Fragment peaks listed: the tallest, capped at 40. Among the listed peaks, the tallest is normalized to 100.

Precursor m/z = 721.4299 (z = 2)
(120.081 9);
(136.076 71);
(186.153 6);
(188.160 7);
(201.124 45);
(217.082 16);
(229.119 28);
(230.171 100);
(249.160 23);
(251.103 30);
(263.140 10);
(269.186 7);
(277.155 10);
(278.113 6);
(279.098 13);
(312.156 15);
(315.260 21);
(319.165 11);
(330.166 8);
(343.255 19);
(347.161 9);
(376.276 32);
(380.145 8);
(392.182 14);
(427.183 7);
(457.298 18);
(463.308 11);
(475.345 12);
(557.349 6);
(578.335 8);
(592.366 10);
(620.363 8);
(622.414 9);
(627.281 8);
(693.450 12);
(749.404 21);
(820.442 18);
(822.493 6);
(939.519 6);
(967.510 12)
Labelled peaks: y1 = 376.276; y2 = 475.345; y3 = 622.414; y4 = 693.450; y5 = 822.493; b1 = 343.255; b2 = 457.298; b3 = 620.363; b4 = 749.404; b5 = 820.442; b6 = 967.510; a1 = 315.260; a3 = 592.366; a6 = 939.519; int NY = 278.113; imm(F) = 120.081; imm(Y) = 136.076; intact tag = 230.171
Candidate peptides:
1. [+229.1629]-INYEAFVK[+229.1629] (0.99)
Modified residues: a TMT 6/10/11-plex tag on the N-terminus and a TMT 6/10/11-plex tag on K8; Molecular formula: C63[13C]8H110N12[15N]2O17; Intensity explained: 57%; Neutral mass: 1440.845 Da

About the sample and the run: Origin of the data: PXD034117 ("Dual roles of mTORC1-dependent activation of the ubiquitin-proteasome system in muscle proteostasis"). Source species: Mus musculus. Recorded for this sample: material: skeletal muscle. The proteins underwent trypsin digestion. Run on Q Exactive HF.